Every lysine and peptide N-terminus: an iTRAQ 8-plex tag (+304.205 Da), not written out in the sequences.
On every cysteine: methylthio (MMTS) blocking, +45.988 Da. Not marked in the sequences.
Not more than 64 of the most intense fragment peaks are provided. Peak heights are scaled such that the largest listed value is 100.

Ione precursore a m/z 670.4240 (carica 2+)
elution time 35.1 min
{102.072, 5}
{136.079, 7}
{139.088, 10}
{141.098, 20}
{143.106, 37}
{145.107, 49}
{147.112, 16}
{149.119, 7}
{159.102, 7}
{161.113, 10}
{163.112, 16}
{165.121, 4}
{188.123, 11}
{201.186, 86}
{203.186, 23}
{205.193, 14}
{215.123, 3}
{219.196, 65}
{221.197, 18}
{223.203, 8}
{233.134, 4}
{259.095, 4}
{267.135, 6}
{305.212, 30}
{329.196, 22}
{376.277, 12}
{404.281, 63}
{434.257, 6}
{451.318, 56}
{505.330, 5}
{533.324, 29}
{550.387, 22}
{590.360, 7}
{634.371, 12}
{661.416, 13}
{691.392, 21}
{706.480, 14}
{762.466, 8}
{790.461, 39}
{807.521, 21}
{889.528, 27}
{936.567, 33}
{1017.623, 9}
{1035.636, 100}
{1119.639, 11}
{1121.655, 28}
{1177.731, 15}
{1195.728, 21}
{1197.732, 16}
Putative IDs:
1. VETGVVK (85%)
Modified residues: only the fixed ones | Elemental formula: C46[13C]14H106N14[15N]2O17 | Theoretical neutral mass: 1338.8332 Da | Precursor mass error: +0.2 ppm | Bonds covered: 6 of 6 | Precursor neutral mass: 1338.833 Da | Order taken from the database: none
Matched peaks:
mz,ion
305.212,whole tag
404.281,b1+
451.318,y1+
505.330,a2+
533.324,b2+
550.387,y2+
634.371,b3+
661.416,parent-H2O++
691.392,b4+
706.480,y4+
762.466,a5+
790.461,b5+
807.521,y5+
889.528,b6+
936.567,y6+

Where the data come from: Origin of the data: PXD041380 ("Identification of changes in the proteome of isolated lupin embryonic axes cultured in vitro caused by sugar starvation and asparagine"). The study's record names Lupinus albus and Lupinus mutabilis. Conditions of this sample: material: embryonic axes; time: 96 h in vitro culture; medium: Heller medium. The proteins were cleaved with trypsin. Which instrument? Q Exactive.